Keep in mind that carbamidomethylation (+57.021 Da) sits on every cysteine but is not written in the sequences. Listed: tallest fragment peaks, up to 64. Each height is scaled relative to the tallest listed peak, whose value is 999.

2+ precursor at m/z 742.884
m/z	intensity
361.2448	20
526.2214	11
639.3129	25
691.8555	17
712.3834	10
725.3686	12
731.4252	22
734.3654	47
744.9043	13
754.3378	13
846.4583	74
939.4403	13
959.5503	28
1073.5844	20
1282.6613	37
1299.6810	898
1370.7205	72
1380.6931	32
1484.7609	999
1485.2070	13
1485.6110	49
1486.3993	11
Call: NAPENLDEQIK[hydroxyisobutyryl]K
Assignment confidence: 90%
PTMs: hydroxyisobutyrylation on K11
Elemental formula: C63H105N17O24
Matched intensity: 93%
Cleavages seen: 7 of 11
From protein: Complex I assembly factor ACAD9, mitochondrial (Acad9, Q8JZN5)
Neutral mass: 1483.753 Da
Order not fixed by the main ion series: P3-E4, E8-I10, K11-K12
Fragment matches: 361.2448 y2, 731.4252 y5, 846.4583 y6, 959.5503 y7, 1073.5844 y8, 1299.6810 y10, 1370.7205 y11, 526.2214 b5, 639.3129 b6, 754.3378 b7, 1282.6613 y10-NH3, 734.3654 prec-NH3++, 1484.7609 prec

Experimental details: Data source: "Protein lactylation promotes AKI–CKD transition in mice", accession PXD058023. organism=Mus musculus. Sample conditions: material: kidney. Enzyme: trypsin. Mass spectrometer used: timsTOF Pro. Fragments with a clear isotope pattern were recalculated as singly charged ions.